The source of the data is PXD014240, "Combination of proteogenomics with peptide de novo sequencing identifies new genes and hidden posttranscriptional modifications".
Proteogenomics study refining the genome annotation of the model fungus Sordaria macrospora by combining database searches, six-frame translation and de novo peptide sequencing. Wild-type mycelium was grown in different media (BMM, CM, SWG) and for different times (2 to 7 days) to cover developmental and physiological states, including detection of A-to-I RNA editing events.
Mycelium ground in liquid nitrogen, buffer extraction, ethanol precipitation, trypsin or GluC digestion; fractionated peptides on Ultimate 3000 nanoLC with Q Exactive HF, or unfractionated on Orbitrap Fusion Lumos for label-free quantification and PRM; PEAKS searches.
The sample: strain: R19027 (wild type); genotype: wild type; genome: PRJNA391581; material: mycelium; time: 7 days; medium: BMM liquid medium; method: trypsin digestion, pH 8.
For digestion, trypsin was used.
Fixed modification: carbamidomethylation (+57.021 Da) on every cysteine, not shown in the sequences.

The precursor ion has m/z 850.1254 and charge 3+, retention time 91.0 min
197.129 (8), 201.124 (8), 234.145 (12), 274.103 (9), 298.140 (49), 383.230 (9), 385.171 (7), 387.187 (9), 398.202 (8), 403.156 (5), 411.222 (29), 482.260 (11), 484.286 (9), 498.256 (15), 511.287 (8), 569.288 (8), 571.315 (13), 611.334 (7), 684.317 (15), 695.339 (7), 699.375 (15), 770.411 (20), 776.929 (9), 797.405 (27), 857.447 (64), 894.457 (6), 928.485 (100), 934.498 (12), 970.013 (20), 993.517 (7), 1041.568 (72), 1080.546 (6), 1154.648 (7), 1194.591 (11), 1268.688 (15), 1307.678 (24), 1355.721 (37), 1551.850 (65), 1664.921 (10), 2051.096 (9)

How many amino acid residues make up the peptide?
Number of residues: 25.

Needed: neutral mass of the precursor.
Subtract 1.00728 from the m/z and multiply the result by 3: 2547.354 Da.

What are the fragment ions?
928.49 y9, 1041.57 y10, 1551.85 y15, 857.45 y8, 298.14 internal-PAE, 1355.72 y13, 411.22 internal-PAEI, 770.41 y7, 1268.69 y12, 498.26 b5, 699.38 y6, 571.32 y5, 234.15 y2, 482.26 internal-PAEIA, 1664.92 y16, 2051.10 y20, 387.19 internal-IASD, 274.10 internal-ASD, 484.29 y4, 511.29 internal-PVSNL, 201.12 b2, 197.13 internal-PV, 398.20 internal-PVSN, 569.29 internal-PAEIAS, 1154.65 y11, 611.33 b6, 385.17 internal-SPAE

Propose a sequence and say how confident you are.
LSPAEIASDLPVSNLLASAQSHLSK
Confidence in the match: 99%
Other possibilities: nothing close

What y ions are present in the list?
y2, y4, y5, y6, y7, y8, y9, y10, y11, y12, y13, y15, y16 and y20.

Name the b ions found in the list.
b2, b5 and b6.